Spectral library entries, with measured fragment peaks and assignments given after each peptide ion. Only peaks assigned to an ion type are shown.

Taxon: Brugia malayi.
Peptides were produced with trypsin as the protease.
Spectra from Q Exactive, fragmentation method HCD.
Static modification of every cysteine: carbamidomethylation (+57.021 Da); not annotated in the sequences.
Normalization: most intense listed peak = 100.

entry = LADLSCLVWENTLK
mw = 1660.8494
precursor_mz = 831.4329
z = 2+
"mz","Rel. Int. %","assignment"
"129.1018","17","y(1)-H2O"
"147.1123","17","y(1)"
"157.1332","67","a(2)"
"159.0914","42","imm W"
"185.1279","23","b(2)"
"201.1230","47","internal-LS"
"229.1181","43","internal-DL"
"248.0687","18","internal-SC"
"260.1964","15","y(2)"
"300.1544","100","b(3)"
"345.1414","14","internal-ENT"
"475.2876","15","y(4)"
"604.3275","49","y(5)"
"616.7988","11","y(10)-NH3^2+"
"790.4078","95","y(6)"
"889.4753","53","y(7)"
"1002.5574","16","y(8)"
"1162.5814","14","y(9)"
"1249.6113","49","y(10)"
Estimated probability: 0.99

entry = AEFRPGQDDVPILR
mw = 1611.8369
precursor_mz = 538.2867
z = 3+
"mz","Rel. Int. %","assignment"
"101.0709","3","imm Q"
"102.0549","26","imm E"
"112.0869","8","imm R-NH3"
"120.0806","38","imm F"
"155.0809","19","internal-PG"
"157.1078","2","y(1)-H2O"
"158.0918","11","y(1)-NH3"
"173.0915","53","a(2)"
"175.1184","32","y(1)"
"183.1485","29","internal-PI-CO"
"197.1281","3","internal-VP"
"201.0864","30","b(2)"
"211.1436","12","internal-PI"
"249.6728","29","y(4)^2+"
"271.1758","16","y(2)-NH3"
"283.1392","10","internal-PGQ"
"288.2019","15","y(2)"
"304.1757","9","internal-FR"
"398.1660","7","internal-PGQD"
"401.2853","14","y(3)"
"481.3131","10","y(4)-NH3"
"498.3382","100","y(4)"
"504.2548","17","b(4)"
"508.7256","4","b(9)^2+"
"513.1918","7","internal-PGQDD"
"555.2996","6","y(10)^2+"
"558.2582","8","b(10)^2+"
"597.4050","22","y(5)"
"633.3468","2","y(11)^2+"
"633.8482","3","y(11)^2+ isotope"
"698.3704","2","y(12)-NH3^2+"
"706.8834","62","y(12)^2+"
"712.4311","10","y(6)"
"771.4045","8","y(13)^2+"
"786.3820","6","b(7)"
"827.4578","3","y(7)"
"901.4091","3","b(8)"
"1016.4399","36","b(9)"
"1109.5909","3","y(10)"
"1115.5067","7","b(10)"
Estimated probability: 0.99